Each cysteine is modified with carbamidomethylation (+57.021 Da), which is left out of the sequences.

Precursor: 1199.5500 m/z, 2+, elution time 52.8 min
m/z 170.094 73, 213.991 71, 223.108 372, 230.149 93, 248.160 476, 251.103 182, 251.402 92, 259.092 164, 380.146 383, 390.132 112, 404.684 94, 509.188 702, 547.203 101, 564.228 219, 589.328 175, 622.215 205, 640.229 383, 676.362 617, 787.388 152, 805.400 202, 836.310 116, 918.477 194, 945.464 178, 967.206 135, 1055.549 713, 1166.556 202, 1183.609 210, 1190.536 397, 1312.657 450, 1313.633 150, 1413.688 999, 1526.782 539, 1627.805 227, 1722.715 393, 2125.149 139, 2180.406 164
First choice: SYEEMMTLTEQHLESQNVTK - 0.99
Modified residues: none | Chemical formula: C100H160N26O38S2 | Theoretical neutral mass: 2397.0828 Da | Explained intensity: 85% | Order not fixed by the main ion series: S1-Y2, Q16-V18, T19-K20
Interpreted peaks:
223.108 → a2
230.149 → y2-H2O
248.160 → y2
251.103 → b2
259.092 → EE internal
380.146 → b3
390.132 → EEM internal
509.188 → b4
589.328 → y5
622.215 → b5-H2O
640.229 → b5
676.362 → y6
787.388 → y7-H2O
805.400 → y7
918.477 → y8
945.464 → y16++
1055.549 → y9
1183.609 → y10
1190.536 → prec-H2O++
1312.657 → y11
1413.688 → y12
1526.782 → y13
1627.805 → y14
1722.715 → b14

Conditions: Sample: Homo sapiens. Acquired with HCD fragmentation.